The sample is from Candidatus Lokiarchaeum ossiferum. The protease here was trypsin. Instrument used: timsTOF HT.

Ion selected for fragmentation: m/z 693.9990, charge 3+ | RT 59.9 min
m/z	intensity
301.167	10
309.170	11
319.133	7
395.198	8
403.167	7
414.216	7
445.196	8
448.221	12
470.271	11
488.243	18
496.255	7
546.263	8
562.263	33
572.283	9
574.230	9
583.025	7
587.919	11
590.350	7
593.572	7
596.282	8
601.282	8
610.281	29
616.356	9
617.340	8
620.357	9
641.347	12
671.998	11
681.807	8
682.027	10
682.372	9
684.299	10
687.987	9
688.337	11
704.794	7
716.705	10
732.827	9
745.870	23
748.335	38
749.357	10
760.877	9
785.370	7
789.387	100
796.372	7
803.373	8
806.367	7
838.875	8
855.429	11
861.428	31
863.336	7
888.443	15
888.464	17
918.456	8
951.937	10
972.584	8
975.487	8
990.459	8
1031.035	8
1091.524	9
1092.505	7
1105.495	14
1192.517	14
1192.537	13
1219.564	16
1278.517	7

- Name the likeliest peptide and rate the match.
  RAELFGDVSDELWNDWK
Certainty: 99%

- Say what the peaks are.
  789.387 (b7), 748.335 (y5), 562.263 (y4), 861.428 (y6), 610.281 (b11 2+), 488.243 (b9 2+), 888.464 (b8), 1219.564 (b11), 1192.517 (y9), 1105.495 (y8), 448.221 (y3), 470.271 (b4), 309.170 (b5 2+), 687.987 (precursor-H2O 3+), 990.459 (y7), 395.198 (b7 2+), 975.487 (b9), 601.282 (b11-H2O 2+), 617.340 (b5), 414.216 (int. LWN)

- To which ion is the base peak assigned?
  The annotation at m/z 789.387 is b7, which stands for the first 7 residues (RAELFGD), charge 1+.

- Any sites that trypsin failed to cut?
  Number missed: 1, directly after R1.